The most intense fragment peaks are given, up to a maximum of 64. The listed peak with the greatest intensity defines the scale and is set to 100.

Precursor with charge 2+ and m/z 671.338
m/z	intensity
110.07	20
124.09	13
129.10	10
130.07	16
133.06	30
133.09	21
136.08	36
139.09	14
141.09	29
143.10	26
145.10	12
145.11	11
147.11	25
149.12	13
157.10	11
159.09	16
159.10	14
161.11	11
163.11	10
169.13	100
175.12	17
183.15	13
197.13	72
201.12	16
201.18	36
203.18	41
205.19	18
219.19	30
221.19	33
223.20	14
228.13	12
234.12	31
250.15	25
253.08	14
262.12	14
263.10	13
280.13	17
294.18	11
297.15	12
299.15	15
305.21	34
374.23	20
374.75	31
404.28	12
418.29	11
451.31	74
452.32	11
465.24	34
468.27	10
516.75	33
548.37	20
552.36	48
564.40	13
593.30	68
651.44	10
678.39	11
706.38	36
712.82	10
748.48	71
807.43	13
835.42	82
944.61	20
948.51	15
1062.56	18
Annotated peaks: 133.06 y1 +N | 280.13 y2 +F | 465.24 b1 +(+304.21)-C(+57.02) | 593.30 b2 +Q | 706.38 b3 +L | 835.42 b4 +E | 948.51 b5 +I | 1062.56 b6 +N | 262.12 y2-H2O | 263.10 y2-NH3 | 678.39 a3 | 807.43 a4
Best hit: (+304.21)-C(+57.02)QLEINFN
Probability correct: 0.99
Molecular formula: C51[13C]7H92N15[15N]O18S | Monoisotopic mass: 1340.6701 Da | Intensity explained: 22% | Cleavages seen: 7 of 7 | Cleavage: one end was not made by the enzyme

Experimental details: The sample was sourced from Sus scrofa domesticus. Conditions of this sample: run type: fraction series; strain: Duroc x Landrace x Large White crossbred; material: longissimus dorsi skeletal muscle; multiplexed diets: control (1.31% lysine), lysine deficiency (0.83% lysine), lysine rescue, pooled reference; fraction: 14. The digestion used trypsin. Acquisition details: instrument Orbitrap Fusion, fragmentation HCD.